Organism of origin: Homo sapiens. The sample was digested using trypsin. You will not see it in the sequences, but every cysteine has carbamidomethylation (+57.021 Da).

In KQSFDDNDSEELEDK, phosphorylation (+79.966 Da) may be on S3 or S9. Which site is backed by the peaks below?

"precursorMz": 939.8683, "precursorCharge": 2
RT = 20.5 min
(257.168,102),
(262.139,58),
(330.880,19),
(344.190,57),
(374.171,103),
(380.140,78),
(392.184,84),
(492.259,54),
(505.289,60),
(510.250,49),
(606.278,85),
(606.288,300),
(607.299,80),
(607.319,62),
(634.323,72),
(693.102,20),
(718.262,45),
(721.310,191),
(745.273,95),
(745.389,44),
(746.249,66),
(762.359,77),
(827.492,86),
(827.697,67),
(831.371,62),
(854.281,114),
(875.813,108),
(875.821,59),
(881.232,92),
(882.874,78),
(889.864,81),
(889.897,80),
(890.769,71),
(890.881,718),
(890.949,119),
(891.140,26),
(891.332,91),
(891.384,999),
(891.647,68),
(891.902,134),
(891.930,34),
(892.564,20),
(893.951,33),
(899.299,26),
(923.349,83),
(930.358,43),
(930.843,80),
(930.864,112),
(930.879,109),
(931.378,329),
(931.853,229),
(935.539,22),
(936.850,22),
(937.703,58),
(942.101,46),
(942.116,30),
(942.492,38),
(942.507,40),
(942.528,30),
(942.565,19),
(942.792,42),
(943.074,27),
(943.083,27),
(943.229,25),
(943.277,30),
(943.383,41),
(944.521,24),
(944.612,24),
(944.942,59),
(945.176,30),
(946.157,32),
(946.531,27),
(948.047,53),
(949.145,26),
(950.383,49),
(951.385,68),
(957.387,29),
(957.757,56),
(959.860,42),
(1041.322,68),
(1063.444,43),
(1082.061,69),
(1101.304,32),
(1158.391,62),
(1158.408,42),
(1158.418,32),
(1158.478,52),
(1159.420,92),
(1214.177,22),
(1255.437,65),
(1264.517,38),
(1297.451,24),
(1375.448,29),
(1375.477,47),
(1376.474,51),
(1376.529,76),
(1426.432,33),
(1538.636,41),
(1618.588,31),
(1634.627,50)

Result: site S9, KQSFDDNDS(+79.97)EELEDK. Take b3 at 344.190, b5 at 606.288 and b6 at 721.310: this evidence fits S9 and not S3.

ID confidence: very high
Ions assigned:
- 262.139: y2
- 762.359: y6
- 1158.418: y9
- 875.821: y14^2
- 344.190: b3
- 606.288: b5
- 721.310: b6
- 950.383: b8
- 1375.477: b11
- 831.371: y7-98
- 1255.437: y10-18
- 1634.627: b14-98
- 890.881: precursor-98^2
- 930.864: precursor-18^2
- 1376.474: b11 M+1